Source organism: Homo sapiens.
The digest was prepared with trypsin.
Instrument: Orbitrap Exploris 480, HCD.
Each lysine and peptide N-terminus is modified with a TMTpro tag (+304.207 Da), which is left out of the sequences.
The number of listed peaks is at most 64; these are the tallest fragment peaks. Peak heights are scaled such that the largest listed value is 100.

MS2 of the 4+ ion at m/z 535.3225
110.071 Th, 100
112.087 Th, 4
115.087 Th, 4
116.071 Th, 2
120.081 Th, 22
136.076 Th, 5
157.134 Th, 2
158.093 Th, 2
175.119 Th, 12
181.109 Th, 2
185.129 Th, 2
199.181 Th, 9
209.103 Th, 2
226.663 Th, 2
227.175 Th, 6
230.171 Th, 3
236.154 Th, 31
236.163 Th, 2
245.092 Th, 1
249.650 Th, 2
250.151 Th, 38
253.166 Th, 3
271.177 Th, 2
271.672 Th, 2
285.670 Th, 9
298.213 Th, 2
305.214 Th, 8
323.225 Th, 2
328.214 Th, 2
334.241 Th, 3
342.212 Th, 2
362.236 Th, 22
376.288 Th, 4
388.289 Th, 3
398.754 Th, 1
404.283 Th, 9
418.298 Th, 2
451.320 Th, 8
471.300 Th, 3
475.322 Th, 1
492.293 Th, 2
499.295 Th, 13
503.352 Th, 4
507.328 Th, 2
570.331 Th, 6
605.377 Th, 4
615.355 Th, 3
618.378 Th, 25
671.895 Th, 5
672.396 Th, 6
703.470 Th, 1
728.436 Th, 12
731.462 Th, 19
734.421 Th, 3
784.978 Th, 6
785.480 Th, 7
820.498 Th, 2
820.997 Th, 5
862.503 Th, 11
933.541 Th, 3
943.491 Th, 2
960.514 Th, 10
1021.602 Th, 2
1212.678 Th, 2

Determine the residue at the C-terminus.
Residue: arginine (R).

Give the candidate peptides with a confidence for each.
GHALLILRPEELGFLR (almost certain, 99%)

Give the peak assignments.
mz,ion
175.119,y1+
492.293,y4+
605.377,y5+
734.421,y6+
960.514,y8+
615.355,y10++
671.895,y11++
728.436,y12++
784.978,y13++
820.498,y14++
362.236,b1+
499.295,b2+
250.151,b2++
570.331,b3+
285.670,b3++
342.212,b4++
398.754,b5++
158.093,y1-NH3+
271.177,y2-NH3+
943.491,y8-NH3+
1212.678,y10-NH3+
334.241,a1+
471.300,a2+
157.134,AL-CO internal
181.109,HA-CO internal
185.129,AL internal
199.181,LL-CO internal
209.103,HA internal
227.175,LL internal
298.213,ALL internal
110.071,immonium H
112.087,immonium R-NH3
120.081,immonium F
305.214,intact tag
672.396,y11++ isotope
785.480,y13++ isotope

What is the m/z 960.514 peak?
m/z 960.514 is labelled y8+, which refers to the last 8 residues (PEELGFLR), charge 1+.

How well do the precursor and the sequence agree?
The error is -4.1 ppm relative to the theoretical m/z of 535.3247.

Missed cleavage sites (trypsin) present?
Zero missed sites.